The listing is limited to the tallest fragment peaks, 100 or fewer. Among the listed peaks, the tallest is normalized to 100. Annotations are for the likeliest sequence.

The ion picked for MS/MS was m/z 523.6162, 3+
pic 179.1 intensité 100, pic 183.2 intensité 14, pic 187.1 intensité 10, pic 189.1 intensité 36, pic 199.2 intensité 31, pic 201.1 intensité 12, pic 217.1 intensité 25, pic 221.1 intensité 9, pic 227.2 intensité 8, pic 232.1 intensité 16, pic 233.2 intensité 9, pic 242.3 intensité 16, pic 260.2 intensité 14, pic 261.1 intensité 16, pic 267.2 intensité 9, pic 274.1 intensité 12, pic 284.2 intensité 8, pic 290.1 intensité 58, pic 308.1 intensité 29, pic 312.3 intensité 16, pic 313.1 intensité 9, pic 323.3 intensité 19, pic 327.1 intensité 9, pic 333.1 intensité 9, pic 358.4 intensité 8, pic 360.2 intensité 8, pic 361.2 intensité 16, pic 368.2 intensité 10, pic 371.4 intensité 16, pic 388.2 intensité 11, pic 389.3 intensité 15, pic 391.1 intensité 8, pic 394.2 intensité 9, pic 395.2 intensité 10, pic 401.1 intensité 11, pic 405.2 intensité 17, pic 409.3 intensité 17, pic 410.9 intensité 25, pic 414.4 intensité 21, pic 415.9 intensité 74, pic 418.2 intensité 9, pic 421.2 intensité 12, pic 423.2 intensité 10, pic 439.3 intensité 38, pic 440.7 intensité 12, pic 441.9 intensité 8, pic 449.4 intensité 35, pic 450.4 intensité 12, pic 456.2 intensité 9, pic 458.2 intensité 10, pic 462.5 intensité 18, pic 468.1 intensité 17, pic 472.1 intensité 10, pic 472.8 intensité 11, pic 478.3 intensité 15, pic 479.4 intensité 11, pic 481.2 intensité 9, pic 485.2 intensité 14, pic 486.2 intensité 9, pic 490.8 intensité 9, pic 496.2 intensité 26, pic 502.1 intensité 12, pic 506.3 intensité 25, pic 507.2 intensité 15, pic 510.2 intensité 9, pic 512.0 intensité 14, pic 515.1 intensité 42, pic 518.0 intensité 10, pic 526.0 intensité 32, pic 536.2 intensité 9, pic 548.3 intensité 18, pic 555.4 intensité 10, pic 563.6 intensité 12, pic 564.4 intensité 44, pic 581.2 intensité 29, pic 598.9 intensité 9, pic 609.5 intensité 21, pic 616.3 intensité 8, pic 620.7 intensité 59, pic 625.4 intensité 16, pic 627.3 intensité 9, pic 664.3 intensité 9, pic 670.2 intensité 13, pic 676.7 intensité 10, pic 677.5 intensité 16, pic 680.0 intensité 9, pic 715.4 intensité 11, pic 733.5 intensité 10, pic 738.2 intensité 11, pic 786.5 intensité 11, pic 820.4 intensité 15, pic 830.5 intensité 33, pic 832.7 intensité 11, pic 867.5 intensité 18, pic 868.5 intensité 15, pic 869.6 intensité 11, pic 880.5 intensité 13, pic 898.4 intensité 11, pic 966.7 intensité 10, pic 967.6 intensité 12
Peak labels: 260.2 (y2 +LK); 389.3 (y3 +E); 625.4 (y5 +VH); 867.5 (y7 +EI); 290.1 (y7(3+)); 966.7 (y8 +V); 620.7 (y10(2+) +LC[Carbamidomethyl]); 217.1 (b2 +DT); 415.9 (b7(2+)); 472.8 (b8(2+) +I); 199.2 (b2-18); 189.1 (a2)
Possible identities:
  DTLLC[Carbamidomethyl]VEIVHELK	secure, 99%
Formula: C69H117N17O22S | Monoisotopic mass: 1567.8280 Da | Error: -0.8 ppm | Cleavages seen: 8 of 12 | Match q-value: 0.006 | Observed mass: 1567.827 Da

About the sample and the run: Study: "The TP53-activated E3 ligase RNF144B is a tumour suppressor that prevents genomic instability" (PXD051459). The sample was taken from Mus musculus. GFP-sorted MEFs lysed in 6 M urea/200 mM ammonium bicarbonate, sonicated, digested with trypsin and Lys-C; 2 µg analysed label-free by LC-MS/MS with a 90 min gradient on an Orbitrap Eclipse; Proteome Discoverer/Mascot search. Sample details: material: oncogene-expressing (E1A, HRas G12V) mouse embryonic fibroblasts; genotype: Rnf144b knockdown (shRNA); medium: DMEM with 10% FBS. The protein sample was treated with trypsin for digestion. Measured on Orbitrap Eclipse (HCD). The fragment scans are low resolution (about ±0.5 m/z).